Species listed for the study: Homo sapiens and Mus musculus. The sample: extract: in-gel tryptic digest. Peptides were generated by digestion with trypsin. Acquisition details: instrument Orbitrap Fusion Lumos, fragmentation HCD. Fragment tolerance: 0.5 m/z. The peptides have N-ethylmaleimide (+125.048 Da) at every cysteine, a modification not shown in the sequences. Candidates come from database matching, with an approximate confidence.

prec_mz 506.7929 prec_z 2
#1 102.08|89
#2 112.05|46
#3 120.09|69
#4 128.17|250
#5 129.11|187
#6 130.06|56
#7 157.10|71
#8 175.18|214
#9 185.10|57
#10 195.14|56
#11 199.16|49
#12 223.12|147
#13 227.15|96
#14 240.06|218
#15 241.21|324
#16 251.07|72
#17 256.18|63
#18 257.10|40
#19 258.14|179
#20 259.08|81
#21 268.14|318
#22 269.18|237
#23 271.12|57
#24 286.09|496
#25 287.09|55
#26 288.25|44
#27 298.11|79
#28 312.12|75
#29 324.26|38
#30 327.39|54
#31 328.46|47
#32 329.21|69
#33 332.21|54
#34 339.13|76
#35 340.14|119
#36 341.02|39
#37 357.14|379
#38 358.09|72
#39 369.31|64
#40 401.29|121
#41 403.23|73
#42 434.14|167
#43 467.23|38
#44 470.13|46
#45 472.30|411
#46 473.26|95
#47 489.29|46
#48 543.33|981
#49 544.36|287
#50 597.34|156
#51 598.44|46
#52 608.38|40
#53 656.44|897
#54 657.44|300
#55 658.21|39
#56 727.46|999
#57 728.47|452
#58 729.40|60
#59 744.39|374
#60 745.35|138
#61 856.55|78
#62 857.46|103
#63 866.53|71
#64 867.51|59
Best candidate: (ac)-NEALAALLR, 75%
Annotation: {"y1": 175.18, "y3": 401.29, "y4": 472.30, "y5": 543.33, "y6": 656.44, "y7": 727.46, "y8": 856.55, "b2": 286.09, "b3": 357.14, "b4": 470.13, "y2-NH3": 271.12, "b2-H2O": 268.14, "b3-H2O": 339.13, "b3-NH3": 340.14, "a2": 258.14, "b3 M+1": 358.09, "y4 M+1": 473.26, "y5 M+1": 544.36, "y6 M+1": 657.44, "y7 M+1": 728.47}